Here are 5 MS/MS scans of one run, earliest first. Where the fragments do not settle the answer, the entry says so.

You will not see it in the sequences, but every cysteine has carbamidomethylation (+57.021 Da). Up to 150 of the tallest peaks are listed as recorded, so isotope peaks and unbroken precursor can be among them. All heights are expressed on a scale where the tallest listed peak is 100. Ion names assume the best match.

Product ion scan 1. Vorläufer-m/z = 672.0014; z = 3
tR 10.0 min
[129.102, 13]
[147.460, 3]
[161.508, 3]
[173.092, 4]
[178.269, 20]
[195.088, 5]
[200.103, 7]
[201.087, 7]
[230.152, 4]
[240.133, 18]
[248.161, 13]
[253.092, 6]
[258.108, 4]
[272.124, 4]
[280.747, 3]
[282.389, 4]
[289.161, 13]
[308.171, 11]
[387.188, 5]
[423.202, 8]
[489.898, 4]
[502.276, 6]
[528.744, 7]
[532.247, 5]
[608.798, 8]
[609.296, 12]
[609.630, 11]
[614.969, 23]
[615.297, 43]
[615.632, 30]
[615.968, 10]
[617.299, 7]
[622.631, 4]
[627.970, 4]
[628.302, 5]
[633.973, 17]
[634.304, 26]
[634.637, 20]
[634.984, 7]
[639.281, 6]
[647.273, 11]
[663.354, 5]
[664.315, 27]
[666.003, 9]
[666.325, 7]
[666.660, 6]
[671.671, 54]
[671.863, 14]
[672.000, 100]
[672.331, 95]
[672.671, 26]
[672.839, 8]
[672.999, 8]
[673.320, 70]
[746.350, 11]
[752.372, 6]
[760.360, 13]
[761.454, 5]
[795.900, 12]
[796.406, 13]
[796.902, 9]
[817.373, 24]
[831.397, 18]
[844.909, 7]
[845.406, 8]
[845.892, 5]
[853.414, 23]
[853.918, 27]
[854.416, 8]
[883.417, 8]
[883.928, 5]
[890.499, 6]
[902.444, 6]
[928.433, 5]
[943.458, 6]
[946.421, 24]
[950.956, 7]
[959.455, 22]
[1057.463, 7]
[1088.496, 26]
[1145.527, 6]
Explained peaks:
* 248.161 = y2+
* 761.454 = y6+
* 890.499 = y7+
* 795.900 = y13++
* 853.414 = y14++
* 614.969 = y15+++
* 633.973 = y16+++
* 308.171 = b3+
* 423.202 = b4+
* 639.281 = b6+
* 752.372 = b7+
* 883.417 = b15++
* 129.102 = y1-H2O+
* 230.152 = y2-H2O+
* 844.909 = y14-NH3++
* 746.350 = b13-NH3++
* 666.003 = precursor-NH3+++
* 671.671 = precursor+++
* 634.304 = y16+++ iso1
* 634.637 = y16+++ iso2
* 672.000 = precursor+++ iso1
* 672.331 = precursor+++ iso2
* 672.671 = precursor+++ iso3
* 796.406 = y13++ iso1
* 796.902 = y13++ iso2
* 845.406 = y14-NH3++ iso1
* 853.918 = y14++ iso1
* 854.416 = y14++ iso2
Suggested sequence: IGHDSELENQEKKQETK via the M+1 peak [0.90]

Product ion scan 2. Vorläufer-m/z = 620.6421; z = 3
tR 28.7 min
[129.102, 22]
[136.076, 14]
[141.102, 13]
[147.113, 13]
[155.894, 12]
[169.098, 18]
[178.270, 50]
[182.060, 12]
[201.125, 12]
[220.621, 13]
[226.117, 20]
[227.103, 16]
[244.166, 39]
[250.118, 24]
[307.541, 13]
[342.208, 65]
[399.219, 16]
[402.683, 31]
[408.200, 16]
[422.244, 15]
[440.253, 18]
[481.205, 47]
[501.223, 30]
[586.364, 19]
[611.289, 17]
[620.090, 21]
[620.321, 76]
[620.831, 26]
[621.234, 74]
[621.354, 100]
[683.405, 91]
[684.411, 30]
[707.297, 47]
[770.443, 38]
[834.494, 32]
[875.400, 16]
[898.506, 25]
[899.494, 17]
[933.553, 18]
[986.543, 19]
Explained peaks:
* 147.113 = y1+
* 244.166 = y2+
* 586.364 = y6+
* 683.405 = y7+
* 342.208 = y7++
* 770.443 = y8+
* 898.506 = y10+
* 481.205 = b4+
* 707.297 = b6+
* 402.683 = b7++
* 875.400 = b8+
* 129.102 = y1-H2O+
* 501.223 = b10-H2O++
* 141.102 = PA-CO internal
* 169.098 = PA internal
* 226.117 = PGA internal
* 227.103 = EP internal
* 440.253 = PGATI internal
* 684.411 = y7+ iso1
Suggested sequence: VN(deam)HEPEPASGASPGATIPK [0.95]

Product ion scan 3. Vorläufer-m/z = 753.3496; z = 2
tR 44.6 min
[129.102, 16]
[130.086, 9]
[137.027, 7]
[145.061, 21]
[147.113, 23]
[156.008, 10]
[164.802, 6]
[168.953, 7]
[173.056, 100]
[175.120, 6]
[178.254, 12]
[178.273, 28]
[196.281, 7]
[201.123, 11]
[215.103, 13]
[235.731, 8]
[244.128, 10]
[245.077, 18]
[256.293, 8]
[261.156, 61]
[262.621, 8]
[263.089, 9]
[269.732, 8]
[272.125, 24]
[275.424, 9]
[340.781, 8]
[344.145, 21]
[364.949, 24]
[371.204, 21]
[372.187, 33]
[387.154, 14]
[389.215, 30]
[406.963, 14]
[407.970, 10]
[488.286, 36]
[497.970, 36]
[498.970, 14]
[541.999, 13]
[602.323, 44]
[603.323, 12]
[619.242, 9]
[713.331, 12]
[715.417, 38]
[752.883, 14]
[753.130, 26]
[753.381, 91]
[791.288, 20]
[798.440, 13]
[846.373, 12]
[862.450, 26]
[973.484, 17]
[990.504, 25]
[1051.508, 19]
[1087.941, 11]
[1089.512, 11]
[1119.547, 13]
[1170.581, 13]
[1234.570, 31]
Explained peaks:
* 147.113 = y1+
* 261.156 = y2+
* 389.215 = y3+
* 488.286 = y4+
* 602.323 = y5+
* 715.417 = y6+
* 862.450 = y7+
* 990.504 = y8+
* 1119.547 = y9+
* 1234.570 = y10+
* 173.056 = b1+
* 272.125 = b2+
* 387.154 = b3+
* 791.288 = b6+
* 129.102 = y1-H2O+
* 130.086 = y1-NH3+
* 371.204 = y3-H2O+
* 372.187 = y3-NH3+
* 973.484 = y8-NH3+
* 1170.581 = y10-CH4SO+
* 145.061 = a1+
* 244.128 = a2+
* 215.103 = VD internal
* 245.077 = DE internal
* 344.145 = VDE internal
* 603.323 = y5+ iso1
Suggested sequence: (carb)-EVDEQM(ox)LNVQNK [0.90]

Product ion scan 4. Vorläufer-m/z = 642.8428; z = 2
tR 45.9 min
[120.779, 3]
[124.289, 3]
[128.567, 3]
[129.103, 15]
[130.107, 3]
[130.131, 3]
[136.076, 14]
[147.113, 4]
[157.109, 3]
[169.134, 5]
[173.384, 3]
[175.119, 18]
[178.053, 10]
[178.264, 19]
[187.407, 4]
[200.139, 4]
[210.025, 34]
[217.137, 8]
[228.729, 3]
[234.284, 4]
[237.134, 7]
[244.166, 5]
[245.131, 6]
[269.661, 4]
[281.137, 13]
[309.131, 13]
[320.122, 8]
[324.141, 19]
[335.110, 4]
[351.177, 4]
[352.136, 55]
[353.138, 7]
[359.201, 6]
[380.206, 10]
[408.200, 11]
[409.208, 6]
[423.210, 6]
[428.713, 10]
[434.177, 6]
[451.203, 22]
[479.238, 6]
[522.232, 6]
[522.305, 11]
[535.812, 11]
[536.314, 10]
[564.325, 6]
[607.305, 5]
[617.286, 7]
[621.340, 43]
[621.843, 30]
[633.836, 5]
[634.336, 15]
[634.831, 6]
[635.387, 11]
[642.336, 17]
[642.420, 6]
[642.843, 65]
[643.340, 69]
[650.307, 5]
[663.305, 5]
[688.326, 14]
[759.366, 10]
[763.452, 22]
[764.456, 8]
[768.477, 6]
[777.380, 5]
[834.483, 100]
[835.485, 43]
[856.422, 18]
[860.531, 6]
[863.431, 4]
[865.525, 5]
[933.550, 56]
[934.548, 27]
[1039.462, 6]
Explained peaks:
* 175.119 = y1+
* 522.305 = y4+
* 635.387 = y5+
* 763.452 = y6+
* 834.483 = y7+
* 933.550 = y8+
* 535.812 = y9++
* 564.325 = y10++
* 352.136 = b4+
* 451.203 = b5+
* 522.232 = b6+
* 650.307 = b7+
* 157.109 = y1-H2O+
* 324.141 = a4+
* 423.210 = a5+
* 633.836 = precursor-H2O++
* 634.336 = precursor-NH3++
* 642.843 = precursor++
* 237.134 = HV internal
* 351.177 = GGHV internal
* 136.076 = Y immonium
* 353.138 = b4+ iso1
* 536.314 = y9++ iso1
* 643.340 = precursor++ iso1
* 764.456 = y6+ iso1
* 835.485 = y7+ iso1
* 934.548 = y8+ iso1
Suggested sequence: (carb)-GGGHVAQIYAIR [0.80]; anything else [0.20]

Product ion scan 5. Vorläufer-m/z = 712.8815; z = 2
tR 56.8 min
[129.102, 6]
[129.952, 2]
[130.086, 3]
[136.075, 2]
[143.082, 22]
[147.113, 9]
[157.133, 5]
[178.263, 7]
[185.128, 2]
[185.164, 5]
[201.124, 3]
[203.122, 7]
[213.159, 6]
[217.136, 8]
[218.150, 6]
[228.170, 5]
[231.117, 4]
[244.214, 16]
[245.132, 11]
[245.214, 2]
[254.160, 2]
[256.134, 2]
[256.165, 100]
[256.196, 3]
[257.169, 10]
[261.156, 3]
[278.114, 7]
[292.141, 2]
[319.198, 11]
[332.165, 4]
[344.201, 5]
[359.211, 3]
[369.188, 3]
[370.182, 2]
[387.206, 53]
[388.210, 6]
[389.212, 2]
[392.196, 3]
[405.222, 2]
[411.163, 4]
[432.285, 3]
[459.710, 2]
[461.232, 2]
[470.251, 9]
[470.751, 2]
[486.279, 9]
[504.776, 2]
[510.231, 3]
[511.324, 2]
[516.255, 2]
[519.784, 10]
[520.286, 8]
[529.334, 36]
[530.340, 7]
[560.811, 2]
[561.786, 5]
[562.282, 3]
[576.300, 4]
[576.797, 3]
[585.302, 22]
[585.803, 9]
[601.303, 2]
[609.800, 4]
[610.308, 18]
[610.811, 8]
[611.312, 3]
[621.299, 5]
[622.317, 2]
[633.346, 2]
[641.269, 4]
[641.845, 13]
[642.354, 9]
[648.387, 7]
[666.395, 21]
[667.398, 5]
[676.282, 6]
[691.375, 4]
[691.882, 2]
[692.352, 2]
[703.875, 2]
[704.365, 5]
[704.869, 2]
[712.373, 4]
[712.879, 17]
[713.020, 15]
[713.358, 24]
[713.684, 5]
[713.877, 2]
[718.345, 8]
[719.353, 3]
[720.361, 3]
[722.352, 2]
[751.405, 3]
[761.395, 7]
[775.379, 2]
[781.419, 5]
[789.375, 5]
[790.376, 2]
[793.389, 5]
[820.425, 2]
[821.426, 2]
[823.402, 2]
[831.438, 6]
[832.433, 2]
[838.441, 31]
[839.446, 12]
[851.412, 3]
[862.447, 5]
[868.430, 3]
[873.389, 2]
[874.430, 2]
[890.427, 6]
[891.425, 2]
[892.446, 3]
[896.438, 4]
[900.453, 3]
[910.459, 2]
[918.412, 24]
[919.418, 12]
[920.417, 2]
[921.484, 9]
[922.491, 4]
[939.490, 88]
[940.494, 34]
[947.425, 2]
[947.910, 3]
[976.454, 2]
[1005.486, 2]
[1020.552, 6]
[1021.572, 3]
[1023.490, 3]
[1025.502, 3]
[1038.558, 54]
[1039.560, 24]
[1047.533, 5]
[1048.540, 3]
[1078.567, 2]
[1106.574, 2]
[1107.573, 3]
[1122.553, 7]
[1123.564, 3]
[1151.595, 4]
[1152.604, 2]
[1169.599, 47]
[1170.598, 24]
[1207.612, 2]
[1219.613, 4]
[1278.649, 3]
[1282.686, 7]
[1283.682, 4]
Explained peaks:
* 147.113 = y1+
* 218.150 = y2+
* 319.198 = y3+
* 432.285 = y4+
* 529.334 = y5+
* 666.395 = y6+
* 781.419 = y7+
* 838.441 = y8+
* 939.490 = y9+
* 470.251 = y9++
* 1038.558 = y10+
* 519.784 = y10++
* 1169.599 = y11+
* 585.302 = y11++
* 1282.686 = y12+
* 641.845 = y12++
* 143.082 = b1+
* 256.165 = b2+
* 387.206 = b3+
* 486.279 = b4+
* 896.438 = b8+
* 1106.574 = b10+
* 1207.612 = b11+
* 1278.649 = b12+
* 129.102 = y1-H2O+
* 130.086 = y1-NH3+
* 201.124 = y2-NH3+
* 511.324 = y5-H2O+
* 648.387 = y6-H2O+
* 820.425 = y8-H2O+
* 921.484 = y9-H2O+
* 1020.552 = y10-H2O+
* 1151.595 = y11-H2O+
* 576.300 = y11-H2O++
* 228.170 = a2+
* 359.211 = a3+
* 868.430 = a8+
* 1078.567 = a10+
* 703.875 = precursor-H2O++
* 704.365 = precursor-NH3++
* 712.879 = precursor++
* 203.122 = MV-CO internal
* 217.136 = IM-CO internal
* 231.117 = MV internal
* 245.132 = IM internal
* 332.165 = MVT internal
* 344.201 = IMV internal
* 411.163 = TGDH internal
* 257.169 = b2+ iso1
* 388.210 = b3+ iso1
* 389.212 = b3+ iso2
* 470.751 = y9++ iso1
* 520.286 = y10++ iso1
* 530.340 = y5+ iso1
* 576.797 = y11-H2O++ iso1
* 585.803 = y11++ iso1
* 667.398 = y6+ iso1
* 704.869 = precursor-NH3++ iso1
* 821.426 = y8-H2O+ iso1
* 839.446 = y8+ iso1
* 922.491 = y9-H2O+ iso1
* 940.494 = y9+ iso1
* 1039.560 = y10+ iso1
* 1152.604 = y11-H2O+ iso1
* 1170.598 = y11+ iso1
* 1283.682 = y12+ iso1
Suggested sequence: (carb)-VIMVTGDHPITAK [0.85]; anything else [0.15]

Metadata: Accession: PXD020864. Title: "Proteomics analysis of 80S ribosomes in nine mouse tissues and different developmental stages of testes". The sample comes from Mus musculus. The study profiles the protein composition of 80S monosomes purified from nine adult mouse tissues to look for tissue-specific ribosome heterogeneity. It also profiles testes at 1, 2, 3 and 4 weeks after birth to follow ribosome composition during testis development. Sample conditions: material: brain; time: adult; extract: 80S ribosome (monosome) proteins. enzyme=trypsin. Spectra were recorded on Orbitrap Fusion Lumos using HCD fragmentation.